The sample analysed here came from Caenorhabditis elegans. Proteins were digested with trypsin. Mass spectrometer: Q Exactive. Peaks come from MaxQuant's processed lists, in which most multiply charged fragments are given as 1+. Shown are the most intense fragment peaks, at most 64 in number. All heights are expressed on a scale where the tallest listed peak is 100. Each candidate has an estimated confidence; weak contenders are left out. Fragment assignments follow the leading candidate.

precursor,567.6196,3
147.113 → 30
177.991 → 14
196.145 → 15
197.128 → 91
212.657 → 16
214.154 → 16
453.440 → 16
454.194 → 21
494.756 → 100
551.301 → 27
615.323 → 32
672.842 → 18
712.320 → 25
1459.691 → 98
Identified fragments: y1 = 147.11; a2 = 214.15; b4-H2O = 454.19; y8++ = 494.76; y9++ = 551.30; y10++ = 615.32; y11++ = 672.84; b12-H2O++ = 712.32; y12 = 1459.69
Plausible peptides:
1. QLDDQIADREEQLK, probability 0.90
PTMs: none
Chemical formula: C70H117N21O28
Cleavages seen: 6 of 13
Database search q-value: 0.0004
From protein: Pinin/SDK/MemA protein domain-containing protein (pnn-1, Q95ZQ5)
Location: 280-293
Taxon: Caenorhabditis elegans
Order taken from the database: Q1-L2, A7-L13